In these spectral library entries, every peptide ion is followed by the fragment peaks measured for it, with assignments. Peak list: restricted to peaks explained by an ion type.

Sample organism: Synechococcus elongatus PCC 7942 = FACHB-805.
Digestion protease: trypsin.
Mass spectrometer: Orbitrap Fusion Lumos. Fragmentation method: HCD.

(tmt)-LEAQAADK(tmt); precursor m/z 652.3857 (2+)
* 230.170 100 = cleaved tag
* 315.260 11 = a1
* 343.254 16 = b1
* 376.276 47 = y1
* 444.302 4 = a2
* 472.297 18 = b2
* 491.302 5 = y2
* 515.337 4 = a3
* 543.334 8 = b3
* 562.338 9 = y3
* 633.377 9 = y4
* 671.392 11 = b4
* 742.432 7 = b5
* 761.436 6 = y5
* 813.469 4 = b6
* 832.472 10 = y6
* 928.494 12 = b7
* 961.515 8 = y7
P(correct): 0.99

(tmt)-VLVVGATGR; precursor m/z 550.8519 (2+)
* 112.087 9 = imm. R-NH3
* 158.092 26 = y1-NH3
* 159.076 4 = int. TG
* 175.119 56 = y1
* 213.159 4 = int. LV
* 215.114 19 = y2-NH3
* 230.113 3 = int. GAT
* 230.170 100 = cleaved tag
* 232.139 4 = y2
* 301.244 37 = a1
* 316.162 14 = y3-NH3
* 329.239 57 = b1
* 333.187 6 = y3
* 404.226 4 = y4
* 442.322 34 = b2
* 461.247 14 = y5
* 513.395 4 = a3
* 541.391 32 = b3
* 541.845 7 = prec-H2O^2
* 543.286 4 = y6-NH3
* 560.314 20 = y6
* 640.459 21 = b4
* 659.383 21 = y7
* 697.480 28 = b5
* 740.520 4 = a6
* 768.518 26 = b6
* 772.467 53 = y8
* 869.560 5 = b7
P(correct): 0.99

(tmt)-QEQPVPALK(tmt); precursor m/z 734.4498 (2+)
* 169.097 4 = int. PA
* 169.134 5 = int. PV-CO
* 197.129 3 = int. PV
* 230.171 64 = cleaved tag
* 258.109 3 = int. EQ
* 282.182 2 = int. PAL
* 325.188 2 = int. QPV
* 329.228 2 = y4^2
* 330.234 15 = a1
* 358.229 31 = b1
* 365.219 2 = int. PVPA
* 376.276 31 = y1
* 459.277 12 = a2
* 487.272 44 = b2
* 489.360 13 = y2
* 560.397 5 = y3
* 587.335 19 = a3
* 615.331 57 = b3
* 657.451 100 = y4
* 712.384 12 = b4
* 725.445 4 = prec-H2O^2
* 725.940 15 = prec-NH3^2
* 756.518 7 = y5
* 783.456 17 = a5
* 811.452 36 = b5
* 853.572 38 = y6
* 951.550 2 = a7
* 964.606 5 = y7-NH3
* 979.542 6 = b7
* 981.630 4 = y7
* 1092.626 5 = b8
* 1110.672 6 = y8
P(correct): 0.99

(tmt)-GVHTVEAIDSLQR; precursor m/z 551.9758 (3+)
* 110.071 71 = imm. H
* 112.087 8 = imm. R-NH3
* 158.093 15 = y1-NH3
* 173.129 25 = int. TV-CO
* 175.119 77 = y1
* 201.124 14 = int. TV
* 229.119 8 = int. VE
* 230.171 41 = cleaved tag
* 262.164 100 = b3^2
* 286.152 16 = y2-NH3
* 287.192 11 = b1
* 303.179 8 = y2
* 303.682 77 = b4-H2O^2
* 312.687 90 = b4^2
* 353.216 16 = b5-H2O^2
* 358.266 25 = a2
* 362.222 14 = b5^2
* 386.261 84 = b2
* 417.738 15 = b6-H2O^2
* 426.743 32 = b6^2
* 453.256 9 = b7-H2O^2
* 462.262 13 = b7^2
* 495.325 14 = a3
* 503.295 57 = y4
* 523.320 51 = b3
* 606.357 9 = b4-H2O
* 618.322 51 = y5
* 624.368 17 = b4
* 731.406 34 = y6
* 802.443 55 = y7
* 913.474 13 = y8-H2O
* 931.486 67 = y8
* 1030.554 22 = y9
P(correct): 0.99

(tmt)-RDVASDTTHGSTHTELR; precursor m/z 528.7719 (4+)
* 110.071 100 = imm. H
* 112.087 3 = imm. R-NH3
* 158.092 4 = y1-NH3
* 175.119 23 = y1
* 230.170 6 = cleaved tag
* 251.153 5 = b2^2
* 288.203 8 = y2
* 423.884 4 = b10^3
* 437.235 13 = b6^2
* 450.731 3 = y8^2
* 487.759 7 = b7^2
* 518.294 12 = y4
* 519.259 3 = y9^2
* 519.766 4 = y9^2 13C
* 524.517 3 = prec-NH3^4
* 538.282 11 = b8^2
* 655.354 7 = y5
* 756.399 4 = y6
* 843.431 4 = y7
* 900.454 11 = y8
P(correct): 0.99